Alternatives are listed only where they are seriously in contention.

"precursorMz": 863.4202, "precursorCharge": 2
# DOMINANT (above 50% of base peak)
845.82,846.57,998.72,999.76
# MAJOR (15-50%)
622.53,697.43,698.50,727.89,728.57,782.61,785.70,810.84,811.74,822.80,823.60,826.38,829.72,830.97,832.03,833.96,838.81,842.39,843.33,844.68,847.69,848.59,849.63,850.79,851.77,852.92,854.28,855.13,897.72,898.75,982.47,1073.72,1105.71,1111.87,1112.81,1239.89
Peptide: NEDQQITSLYQTTGK
Reliability: 90%
Mods: none
Calculated monoisotopic mass: 1724.8217 Da
Matched peaks:
| m/z | ion |
|---|---|
| 697.43 | y6 |
| 810.84 | y7 |
| 897.72 | y8 |
| 998.72 | y9 |
| 1111.87 | y10 |
| 1239.89 | y11 |
| 728.57 | b6 |
| 829.72 | b7 |
| 698.50 | y6 isotope |
| 999.76 | y9 isotope |

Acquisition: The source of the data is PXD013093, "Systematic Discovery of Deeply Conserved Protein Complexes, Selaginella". Species sampled: Selaginella moellendorffii. The sample: run type: fraction series; material: green tissue; extract: native protein extract, size exclusion chromatography; fraction: SEC fraction 05. Digested with trypsin. Mass spectrometer used: Orbitrap Fusion Lumos. MS2 resolution: low (0.5 m/z tolerance).